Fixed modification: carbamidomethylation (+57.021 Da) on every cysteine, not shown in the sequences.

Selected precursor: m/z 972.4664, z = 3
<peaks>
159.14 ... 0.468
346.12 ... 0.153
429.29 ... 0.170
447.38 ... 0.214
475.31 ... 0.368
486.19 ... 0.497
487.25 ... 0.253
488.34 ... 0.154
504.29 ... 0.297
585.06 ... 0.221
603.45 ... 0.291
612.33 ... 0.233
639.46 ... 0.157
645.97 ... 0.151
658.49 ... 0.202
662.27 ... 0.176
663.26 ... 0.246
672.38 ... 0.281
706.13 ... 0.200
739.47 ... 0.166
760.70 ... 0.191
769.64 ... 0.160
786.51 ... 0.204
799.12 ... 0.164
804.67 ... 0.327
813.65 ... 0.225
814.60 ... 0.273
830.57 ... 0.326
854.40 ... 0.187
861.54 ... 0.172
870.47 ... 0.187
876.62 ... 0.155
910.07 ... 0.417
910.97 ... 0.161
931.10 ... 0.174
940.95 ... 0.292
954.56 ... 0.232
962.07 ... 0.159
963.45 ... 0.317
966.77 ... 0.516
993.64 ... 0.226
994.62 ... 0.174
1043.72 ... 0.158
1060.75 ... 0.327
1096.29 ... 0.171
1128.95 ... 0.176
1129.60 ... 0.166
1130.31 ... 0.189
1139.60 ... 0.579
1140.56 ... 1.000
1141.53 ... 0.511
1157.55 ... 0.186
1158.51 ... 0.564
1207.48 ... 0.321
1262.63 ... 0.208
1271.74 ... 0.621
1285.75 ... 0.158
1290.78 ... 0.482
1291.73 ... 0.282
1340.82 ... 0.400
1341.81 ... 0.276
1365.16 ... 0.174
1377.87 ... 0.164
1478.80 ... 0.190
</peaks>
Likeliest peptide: STWGAVGHGGLYHSQSPEAYFAHASGLK, 0.99
Modified residues: none; Formula: C132H187N37O39; Intensity explained: 36%; Source protein: 3-methyl-2-oxobutanoate dehydrogenase (2-methylpropanoyl-transferring) (TGME49_314400, A0A125YX31); Location: 216-243; Taxon: Toxoplasma gondii; Precursor neutral mass: 2914.377 Da; Order taken from the database: S1-T2, W3-A5, G9-H13, P17-A19, F21-A22, A24-K28
Labelled peaks: imm. W = 159.14, y_5 = 475.31, y_6 = 612.33, y_12++ = 645.97, b_13++ = 662.27, b_14++ = 706.13, b_16-H2O++ = 804.67, b_16++ = 813.65, b_23+++ = 814.60, y_8 = 830.57, y_26+++ = 910.07, b_19++ = 962.07, parent-H2O+++ = 966.77, y_9 = 993.64, y_9 M+1 = 994.62, b_20++ = 1043.72, y_20++ = 1060.75, y_21++ = 1128.95, y_22++ = 1157.55, y_23++ = 1207.48, y_12 = 1290.78, y_12 M+1 = 1291.73, y_13 = 1377.87

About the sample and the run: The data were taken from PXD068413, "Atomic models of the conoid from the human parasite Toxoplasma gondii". Species of origin: Toxoplasma gondii. enzyme=trypsin. The measurements were made on Orbitrap Eclipse. Fragment m/z values are accurate only to about 0.5.